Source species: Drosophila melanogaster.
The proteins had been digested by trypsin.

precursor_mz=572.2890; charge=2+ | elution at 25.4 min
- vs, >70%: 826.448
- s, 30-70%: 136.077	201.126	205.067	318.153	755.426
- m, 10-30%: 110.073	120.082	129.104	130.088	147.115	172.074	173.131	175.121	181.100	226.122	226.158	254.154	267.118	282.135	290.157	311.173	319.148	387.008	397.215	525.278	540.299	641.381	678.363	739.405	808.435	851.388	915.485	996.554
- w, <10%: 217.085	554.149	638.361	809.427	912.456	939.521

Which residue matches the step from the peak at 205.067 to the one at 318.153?
The two peaks differ by 113.086; this matches leucine or isoleucine (L/I), residue mass 113.084.

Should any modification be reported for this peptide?
Yes (oxidation on M1).

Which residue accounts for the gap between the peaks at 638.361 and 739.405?
The separation is 101.044, consistent with threonine (T) at residue mass 101.048.

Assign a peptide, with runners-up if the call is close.
M[+15.9949]GISTLQSYK [very high]

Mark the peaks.
129.10 -> y1-H2O | 130.09 -> y1-NH3 | 136.08 -> immonium Y | 147.12 -> y1 | 205.07 -> b2 | 254.15 -> b3-CH4SO | 290.16 -> a3 | 311.17 -> y5-NH3^2 | 318.15 -> b3 | 397.22 -> y3 | 525.28 -> y4 | 540.30 -> prec-CH4SO^2 | 638.36 -> y5 | 739.41 -> y6 | 808.44 -> y7-H2O | 826.45 -> y7 | 939.52 -> y8 | 996.55 -> y9

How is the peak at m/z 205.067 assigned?
The ion b2 accounts for m/z 205.067: the first 2 residues (MG), charge 1+.

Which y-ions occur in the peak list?
y1, y3, y4, y5, y6, y7, y8 and y9.

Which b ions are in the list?
b2 and b3.

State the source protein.
Glutamate synthase [NADH] (Glts, M9NFH8), residues 808 to 817.